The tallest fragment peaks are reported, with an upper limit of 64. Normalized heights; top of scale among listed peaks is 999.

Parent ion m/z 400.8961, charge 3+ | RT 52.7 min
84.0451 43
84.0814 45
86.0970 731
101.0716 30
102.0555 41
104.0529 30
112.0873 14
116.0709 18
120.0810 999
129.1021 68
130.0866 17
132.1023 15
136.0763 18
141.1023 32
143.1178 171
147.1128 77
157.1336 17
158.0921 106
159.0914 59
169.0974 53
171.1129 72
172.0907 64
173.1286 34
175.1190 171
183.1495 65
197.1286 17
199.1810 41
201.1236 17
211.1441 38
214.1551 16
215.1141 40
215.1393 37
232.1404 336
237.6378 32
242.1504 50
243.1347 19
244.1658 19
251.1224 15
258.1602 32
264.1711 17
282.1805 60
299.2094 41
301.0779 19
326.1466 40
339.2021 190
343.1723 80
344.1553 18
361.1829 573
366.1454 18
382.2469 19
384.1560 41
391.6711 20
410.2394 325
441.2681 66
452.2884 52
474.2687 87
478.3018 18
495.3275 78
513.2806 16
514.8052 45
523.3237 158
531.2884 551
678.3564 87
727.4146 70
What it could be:
1) APIQIFGIEGR | 0.99
PTMs: none
Intensity explained: 87%
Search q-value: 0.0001
Source protein: Oligomycin sensitivity conferral protein (PSYICH_LOCUS4849, A0A9P0CPJ2)
Species: Psylliodes chrysocephalus
Order not shown by the fragments: A1-P2
Peak labels:
- imm. E-H2O, 84.0451
- imm. L/I, 86.0970
- imm. Q, 101.0716
- imm. E, 102.0555
- imm. R-NH3, 112.0873
- imm. F, 120.0810
- a2+, 141.1023
- int. GI-CO, 143.1178
- y1-NH3+, 158.0921
- b2+, 169.0974
- int. GI, 171.1129
- y3-H2O++, 172.0907
- y1+, 175.1190
- int. PI-CO, 183.1495
- int. PI, 211.1441
- int. IQ-CO, 214.1551
- y2-NH3+, 215.1141
- int. IE-CO, 215.1393
- y2+, 232.1404
- y4++, 237.6378
- int. IQ, 242.1504
- int. IE, 243.1347
- b3-H2O+, 264.1711
- b3+, 282.1805
- int. PIQ, 339.2021
- y3-H2O+, 343.1723
- y3-NH3+, 344.1553
- y3+, 361.1829
- a4+, 382.2469
- b4+, 410.2394
- int. PIQI, 452.2884
- y4+, 474.2687
- a5+, 495.3275
- y5-H2O+, 513.2806
- b5+, 523.3237
- y5+, 531.2884
- y6+, 678.3564
- b7+, 727.4146

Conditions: Sample source (organism): Psylliodes chrysocephalus. Conditions of this sample: material: whole body, adult females (pool of 4). Peptides were produced with trypsin as the protease. MS instrument: Q Exactive | fragmentation: HCD.